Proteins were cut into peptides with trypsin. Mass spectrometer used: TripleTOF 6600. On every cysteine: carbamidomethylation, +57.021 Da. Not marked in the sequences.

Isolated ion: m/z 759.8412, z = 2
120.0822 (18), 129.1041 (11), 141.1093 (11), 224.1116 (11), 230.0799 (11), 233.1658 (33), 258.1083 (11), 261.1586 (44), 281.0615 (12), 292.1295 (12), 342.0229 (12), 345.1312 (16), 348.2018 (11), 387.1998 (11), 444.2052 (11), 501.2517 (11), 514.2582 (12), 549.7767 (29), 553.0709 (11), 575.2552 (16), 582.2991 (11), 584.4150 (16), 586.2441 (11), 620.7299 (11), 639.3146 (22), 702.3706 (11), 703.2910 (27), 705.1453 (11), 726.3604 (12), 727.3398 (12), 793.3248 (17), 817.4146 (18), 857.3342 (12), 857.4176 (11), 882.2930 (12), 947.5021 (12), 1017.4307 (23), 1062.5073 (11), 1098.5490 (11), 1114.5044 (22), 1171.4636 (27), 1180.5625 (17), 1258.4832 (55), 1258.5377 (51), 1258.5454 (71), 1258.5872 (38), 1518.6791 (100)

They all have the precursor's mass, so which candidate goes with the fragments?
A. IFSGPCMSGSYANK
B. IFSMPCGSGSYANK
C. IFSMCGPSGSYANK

Option A, IFSGPCMSGSYANK. The b and y ions that match come to 12 for A, 10 for B and 10 for C.

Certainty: 99%
Peaks accounted for: parent (1518.6791); b12 (1258.5377); b2 (261.1586); a2 (233.1658); y13²⁺ (703.2910); y11 (1171.4636); y9 (1017.4307); y6 (639.3146); y10 (1114.5044); F immonium (120.0822); b7 (793.3248); internal FSG (292.1295); y7 (726.3604); y8 (857.4176); b3 (348.2018); b4-H2O (387.1998); y1-H2O (129.1041); y5 (582.2991); y11²⁺ (586.2441)